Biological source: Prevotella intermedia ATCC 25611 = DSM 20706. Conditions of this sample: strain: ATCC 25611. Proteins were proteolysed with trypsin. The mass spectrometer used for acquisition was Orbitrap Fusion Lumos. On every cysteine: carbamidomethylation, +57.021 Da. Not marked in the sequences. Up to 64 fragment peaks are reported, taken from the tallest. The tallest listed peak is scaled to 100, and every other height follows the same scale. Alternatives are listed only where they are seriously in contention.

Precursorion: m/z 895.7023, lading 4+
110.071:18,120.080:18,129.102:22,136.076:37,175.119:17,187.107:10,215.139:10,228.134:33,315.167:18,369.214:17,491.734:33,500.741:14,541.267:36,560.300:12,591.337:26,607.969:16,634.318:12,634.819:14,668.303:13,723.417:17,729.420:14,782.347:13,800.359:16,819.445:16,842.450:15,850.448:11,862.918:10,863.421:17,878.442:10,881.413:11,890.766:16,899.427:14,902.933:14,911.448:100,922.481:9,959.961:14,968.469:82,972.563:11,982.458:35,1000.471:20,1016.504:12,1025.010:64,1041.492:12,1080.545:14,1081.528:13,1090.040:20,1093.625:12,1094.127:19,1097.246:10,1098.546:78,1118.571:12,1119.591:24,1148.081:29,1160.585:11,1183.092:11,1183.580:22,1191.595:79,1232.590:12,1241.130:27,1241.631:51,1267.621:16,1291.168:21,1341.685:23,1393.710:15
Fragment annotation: 175.119 -> y1, 591.337 -> y4, 819.445 -> y6, 1119.591 -> y9, 560.300 -> y9++, 862.918 -> y14++, 911.448 -> y15++, 607.969 -> y15+++, 968.469 -> y16++, 1025.010 -> y17++, 1098.546 -> y18++, 1148.081 -> y19++, 1191.595 -> y20++, 1241.130 -> y21++, 315.167 -> b3, 800.359 -> b7, 899.427 -> b8, 1000.471 -> b9, 902.933 -> y15-NH3++, 959.961 -> y16-NH3++, 1016.504 -> y17-NH3++, 1090.040 -> y18-NH3++, 1183.092 -> y20-NH3++, 668.303 -> b6-NH3, 782.347 -> b7-H2O, 881.413 -> b8-H2O, 982.458 -> b9-H2O, 1081.528 -> b10-H2O, 1267.621 -> b12-H2O, 187.107 -> SV internal, 228.134 -> VQ internal, 120.080 -> immonium F, 136.076 -> immonium Y, 863.421 -> y14++ isotope, 1241.631 -> y21++ isotope
Candidate peptides:
1. QSVQQNDVTVVSVFLNPTQFNDKGDLDRYPR (0.99)
Error: +1.3 ppm; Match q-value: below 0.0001; Protein: Pantothenate synthetase (panC, A0A2D3N9B2); Location: 43-73; Order not shown by the fragments: Q1-V3, Q4-D7, T18-D22, K23-D25, L26-D27, R28-P30